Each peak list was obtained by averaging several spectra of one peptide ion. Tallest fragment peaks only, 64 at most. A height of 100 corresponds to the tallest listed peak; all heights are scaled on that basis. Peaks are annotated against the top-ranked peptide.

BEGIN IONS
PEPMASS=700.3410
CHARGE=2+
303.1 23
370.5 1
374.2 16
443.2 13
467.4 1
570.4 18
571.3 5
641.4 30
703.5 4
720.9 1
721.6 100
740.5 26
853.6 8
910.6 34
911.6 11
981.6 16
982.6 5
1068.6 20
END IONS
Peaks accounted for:
570.4 → y5
571.3 → y5 iso1
641.4 → y6
740.5 → y7
853.6 → y8
910.6 → y9
911.6 → y9 iso1
981.6 → y10
982.6 → y10 iso1
1068.6 → y11
Candidate sequences:
1. MEASAGLVAGSHNR: 0.99
Modifications: none | Chemical formula: C56H94N20O20S | Monoisotopic mass: 1398.6674 Da | Intensity explained: 52% | Bond coverage: 7 of 13

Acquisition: The sample comes from Zea mays. The fragmentation method was HCD. Expect fragment mass errors of up to 0.5 m/z.